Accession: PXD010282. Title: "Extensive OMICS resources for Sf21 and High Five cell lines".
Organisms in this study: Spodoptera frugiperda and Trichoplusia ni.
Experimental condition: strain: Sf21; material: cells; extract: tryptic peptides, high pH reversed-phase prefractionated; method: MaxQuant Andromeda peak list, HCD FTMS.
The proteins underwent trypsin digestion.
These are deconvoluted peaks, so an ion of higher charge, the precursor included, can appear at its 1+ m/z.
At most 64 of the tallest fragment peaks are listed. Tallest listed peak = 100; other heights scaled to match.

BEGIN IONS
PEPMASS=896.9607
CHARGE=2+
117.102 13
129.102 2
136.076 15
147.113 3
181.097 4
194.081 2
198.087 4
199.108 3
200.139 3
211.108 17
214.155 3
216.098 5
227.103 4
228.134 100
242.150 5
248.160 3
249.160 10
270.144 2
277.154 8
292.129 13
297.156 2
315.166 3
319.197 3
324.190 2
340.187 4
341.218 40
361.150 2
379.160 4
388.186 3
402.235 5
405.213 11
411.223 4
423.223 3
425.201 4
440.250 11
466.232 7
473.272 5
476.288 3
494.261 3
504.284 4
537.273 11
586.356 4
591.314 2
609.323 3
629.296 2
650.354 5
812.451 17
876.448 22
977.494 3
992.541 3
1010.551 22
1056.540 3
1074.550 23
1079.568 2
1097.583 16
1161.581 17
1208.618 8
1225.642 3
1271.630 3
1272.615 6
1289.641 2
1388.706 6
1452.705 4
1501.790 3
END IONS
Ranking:
* VQLYQSPTPELAM[Oxidation]ATK (confident)
Chemical formula: C79H129N19O26S | Monoisotopic mass: 1791.9077 Da | Precursor error: -0.5 ppm | Backbone bonds with an ion: 13 of 15 | Residues the ladder does not order: V1-Q2, P9-E10
Peak labels:
mz,ion
228.134,b2
341.218,b3
1074.550,y10
1010.551,y10-CH4SO
876.448,y8
211.108,b2-NH3
812.451,y8-CH4SO
1161.581,y11
1097.583,y11-CH4SO
136.076,immonium Y
292.129,int. YQ
405.213,int. QLY
537.273,y5
249.160,int. LY-CO
277.154,int. LY
466.232,y4
1272.615,y12-NH3
1388.706,y13-CH4SO
242.150,int. QL
650.354,y6
402.235,y4-CH4SO
216.098,int. QS
473.272,y5-CH4SO
340.187,int. PEL
1452.705,y13
586.356,y6-CH4SO
379.160,int. YQS
227.103,int. PE
425.201,int. PTPE
411.223,int. PELA
181.097,int. PT-H2O
198.087,int. QS-H2O
504.284,b4
319.197,y3
200.139,a2
248.160,y2
214.155,int. QL-CO
476.288,a4
977.494,y9
1271.630,y12-H2O
147.113,y1
1225.642,y12-CH4SO
1501.790,y14-CH4SO
199.108,int. PT
609.323,int. PTPELA
1056.540,y10-H2O
129.102,y1-H2O
324.190,b3-NH3
629.296,int. PELAM[Oxidation]A
361.150,int. YQS-H2O
1289.641,y12